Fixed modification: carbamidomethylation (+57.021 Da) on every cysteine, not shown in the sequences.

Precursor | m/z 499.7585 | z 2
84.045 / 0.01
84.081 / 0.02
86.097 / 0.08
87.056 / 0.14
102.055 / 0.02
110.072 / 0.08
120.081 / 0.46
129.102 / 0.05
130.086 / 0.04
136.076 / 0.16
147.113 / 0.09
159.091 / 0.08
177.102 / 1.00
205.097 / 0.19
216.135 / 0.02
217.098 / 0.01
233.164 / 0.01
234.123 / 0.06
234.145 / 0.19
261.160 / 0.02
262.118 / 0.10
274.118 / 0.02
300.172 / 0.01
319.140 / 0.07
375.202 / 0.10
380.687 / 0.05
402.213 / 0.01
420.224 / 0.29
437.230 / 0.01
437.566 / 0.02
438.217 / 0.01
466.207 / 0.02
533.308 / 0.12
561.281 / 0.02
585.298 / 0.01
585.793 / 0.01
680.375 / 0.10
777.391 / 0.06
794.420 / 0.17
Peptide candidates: {"GFNFIWSK": "99%"}
Molecular formula: C50H67N11O11
Mass error: +0.3 ppm
Bond coverage: 6 of 7
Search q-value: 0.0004
Ion assignments:
y1	147.113
y2	234.145
y3	420.224
y4	533.308
y5	680.375
y6	794.420
b2	205.097
b3	319.140
b4	466.207
y1-H2O	129.102
y1-NH3	130.086
y2-H2O	216.135
y3-H2O	402.213
y6-NH3	777.391
b5-H2O	561.281
a2	177.102
a4	438.217
internal-FI-CO	233.164
internal-FN-CO	234.123
internal-FI	261.160
internal-FN	262.118
internal-WS	274.118
internal-IW	300.172
internal-NFI	375.202
immonium K-NH3	84.081
immonium L/I	86.097
immonium N	87.056
immonium F	120.081
immonium W	159.091

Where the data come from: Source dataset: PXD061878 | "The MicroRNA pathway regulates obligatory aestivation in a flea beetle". Sample from Psylliodes chrysocephalus. The proteins were cleaved with trypsin. Fragmentation: HCD; instrument: Q Exactive.